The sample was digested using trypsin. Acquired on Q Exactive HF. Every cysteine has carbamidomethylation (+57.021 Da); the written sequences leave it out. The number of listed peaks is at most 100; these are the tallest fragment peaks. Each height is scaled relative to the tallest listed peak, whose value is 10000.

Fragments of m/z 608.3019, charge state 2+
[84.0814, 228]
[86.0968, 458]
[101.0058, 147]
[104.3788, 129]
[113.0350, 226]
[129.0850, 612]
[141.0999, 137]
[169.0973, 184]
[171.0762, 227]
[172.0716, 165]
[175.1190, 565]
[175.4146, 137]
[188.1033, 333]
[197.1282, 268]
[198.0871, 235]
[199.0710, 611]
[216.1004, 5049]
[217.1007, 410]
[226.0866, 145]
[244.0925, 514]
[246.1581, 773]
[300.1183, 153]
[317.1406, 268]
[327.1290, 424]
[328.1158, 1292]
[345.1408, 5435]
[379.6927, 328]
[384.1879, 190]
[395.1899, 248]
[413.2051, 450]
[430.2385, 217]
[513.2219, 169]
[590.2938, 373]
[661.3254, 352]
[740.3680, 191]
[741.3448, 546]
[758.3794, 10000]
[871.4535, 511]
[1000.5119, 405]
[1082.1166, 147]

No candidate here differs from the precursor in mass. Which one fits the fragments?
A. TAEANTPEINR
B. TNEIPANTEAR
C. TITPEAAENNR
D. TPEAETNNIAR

B fits best.

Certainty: 99%
Fragment ions: immonium L/I 86.10 | PA internal 169.10 | y1 175.12 | a2 188.10 | b2-H2O 198.09 | b2-NH3 199.07 | b2 216.10 | NE internal 244.09 | y2 246.16 | a3 317.14 | b3-H2O 327.13 | b3-NH3 328.12 | b3 345.14 | y7^2+ 379.69 | PANT internal 384.19 | y5 590.29 | y6 661.33 | b7 740.37 | y7-NH3 741.34 | y7 758.38 | y8 871.45 | y9 1000.51